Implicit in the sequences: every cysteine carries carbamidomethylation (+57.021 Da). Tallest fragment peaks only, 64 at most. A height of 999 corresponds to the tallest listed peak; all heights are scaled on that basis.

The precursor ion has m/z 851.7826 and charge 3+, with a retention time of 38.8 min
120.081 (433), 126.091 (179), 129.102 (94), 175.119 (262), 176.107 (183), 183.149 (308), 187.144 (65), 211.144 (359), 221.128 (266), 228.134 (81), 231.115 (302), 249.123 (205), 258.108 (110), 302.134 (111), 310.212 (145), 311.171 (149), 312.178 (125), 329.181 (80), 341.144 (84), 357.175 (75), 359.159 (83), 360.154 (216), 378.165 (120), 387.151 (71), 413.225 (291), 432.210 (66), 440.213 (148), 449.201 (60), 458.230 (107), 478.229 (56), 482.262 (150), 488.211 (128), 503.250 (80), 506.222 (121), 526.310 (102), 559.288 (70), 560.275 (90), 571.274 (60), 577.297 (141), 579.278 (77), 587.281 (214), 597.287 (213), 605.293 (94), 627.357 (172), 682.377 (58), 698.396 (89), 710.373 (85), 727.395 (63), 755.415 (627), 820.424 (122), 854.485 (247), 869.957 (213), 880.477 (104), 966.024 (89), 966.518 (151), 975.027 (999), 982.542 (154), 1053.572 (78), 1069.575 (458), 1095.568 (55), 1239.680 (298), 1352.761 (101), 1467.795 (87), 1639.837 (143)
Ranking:
  FTEAGVPIVGDDIK[Acetyl]SQVGATITHR (near certain)
Molecular formula: C112H181N31O37 | Theoretical neutral mass: 2552.3235 Da | Precursor mass error: +1.0 ppm | Explained intensity: 83% | Protein match: Myo-inositol-1-phosphate synthase GAPDH-like domain-containing protein (SCO3899, Q9X8T5) | Observed mass: 2552.326 Da | Residues the ladder does not order: F1-T2, P7-I8, G10-D11
Annotation: 120.081 Imm-F, 126.091 Imm-K(ac)-NH3, 175.119 y1, 183.149 int PI-CO, 211.144 int PI, 221.128 a2, 228.134 int QV, 231.115 b2-H2O, 249.123 b2, 258.108 int EAG, 302.134 int TEA, 310.212 int VPI, 312.178 y2, 329.181 int VGAT, 357.175 int EAGV, 360.154 b3-H2O, 378.165 b3, 387.151 int VGDD, 413.225 y3, 449.201 b4, 478.229 a5, 482.262 int PIVGD, 488.211 b5-H2O, 506.222 b5, 526.310 y4, 577.297 a6, 587.281 b6-H2O, 597.287 int PIVGDD, 605.293 b6, 627.357 y5, 698.396 y6, 755.415 y7, 820.424 y15²⁺, 854.485 y8, 869.957 y16²⁺, 966.024 y18-H2O²⁺, 966.518 y18-NH3²⁺, 975.027 y18²⁺, 982.542 y9, 1069.575 y10, 1239.680 y11, 1352.761 y12, 1467.795 y13, 1639.837 y15

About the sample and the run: The sample comes from Streptomyces coelicolor. The sample: strain: M145; material: mycelium cells; medium: TSB with 50 mM glucose; time: log phase, 2 days. Enzyme: trypsin. Instrument = Q Exactive HF-X; fragmentation = HCD.